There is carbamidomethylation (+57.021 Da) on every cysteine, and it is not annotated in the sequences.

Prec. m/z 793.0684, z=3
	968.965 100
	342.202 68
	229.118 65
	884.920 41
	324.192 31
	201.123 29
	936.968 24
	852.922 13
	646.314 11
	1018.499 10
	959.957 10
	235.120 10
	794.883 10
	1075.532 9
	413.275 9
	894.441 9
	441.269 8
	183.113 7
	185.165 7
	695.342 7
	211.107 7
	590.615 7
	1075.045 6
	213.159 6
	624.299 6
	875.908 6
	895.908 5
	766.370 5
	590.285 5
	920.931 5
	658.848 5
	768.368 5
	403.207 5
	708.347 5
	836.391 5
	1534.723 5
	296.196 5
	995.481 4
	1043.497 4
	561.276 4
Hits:
#1 EVLVPAPHSAFSFTGAAASM[Oxidation]KDK: 99%
Calculated monoisotopic mass: 2376.1784 Da; Precursor mass error: +2.1 ppm; Bond coverage: 11 of 22; From protein: PR domain zinc finger protein 1 (PRDM1, O75626); Protein positions: 486-508; Species: Homo sapiens; Precursor neutral mass: 2376.183 Da
Assignments: internal VL-CO at 185.165; a2 at 201.123; b2-H2O at 211.107; internal VL at 213.159; b2 at 229.118; internal PH at 235.120; b3-H2O at 324.192; b3 at 342.202; internal PAPH at 403.207; a4 at 413.275; b4 at 441.269; internal PAPHSA at 561.276; y5 at 624.299; y6 at 695.342; y7 at 766.370; y16 2+ at 836.391; y17-CH4SO 2+ at 852.922; y17-H2O 2+ at 875.908; y17 2+ at 884.920; y9 at 894.441; y19-CH4SO 2+ at 936.968; y19-H2O 2+ at 959.957; y19 2+ at 968.965; y10 at 995.481; y20 2+ at 1018.499; y21 2+ at 1075.045; y15 at 1534.723

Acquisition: Material from Homo sapiens was analysed. The sample was digested using trypsin. Fragmentation = HCD.